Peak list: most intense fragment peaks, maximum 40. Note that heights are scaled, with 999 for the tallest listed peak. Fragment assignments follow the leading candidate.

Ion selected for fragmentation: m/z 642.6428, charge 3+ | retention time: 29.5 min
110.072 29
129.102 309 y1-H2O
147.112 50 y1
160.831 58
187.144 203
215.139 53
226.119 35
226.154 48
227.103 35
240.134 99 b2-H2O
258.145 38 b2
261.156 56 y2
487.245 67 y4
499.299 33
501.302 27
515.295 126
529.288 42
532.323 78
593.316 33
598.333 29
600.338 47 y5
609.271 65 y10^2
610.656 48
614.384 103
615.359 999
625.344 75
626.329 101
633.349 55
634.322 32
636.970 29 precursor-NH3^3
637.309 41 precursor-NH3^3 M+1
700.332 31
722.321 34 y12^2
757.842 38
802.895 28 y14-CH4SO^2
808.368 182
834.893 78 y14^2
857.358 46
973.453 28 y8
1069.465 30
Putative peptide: KEPKPEPM(+15.99)EEDLPENK
Reliability: 99%
Competing matches: nothing close
Elemental formula: C82H132N20O31S
Precursor error: -1.2 ppm
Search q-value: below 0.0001
Protein: Stress-induced-phosphoprotein 1 (Stip1, Q60864)

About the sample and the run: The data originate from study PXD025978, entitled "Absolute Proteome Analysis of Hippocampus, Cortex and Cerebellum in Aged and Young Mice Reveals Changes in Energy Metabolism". Species sampled: Mus musculus. The peptides come from proteins digested with trypsin. MS2 spectra: HCD, acquired on Q Exactive HF.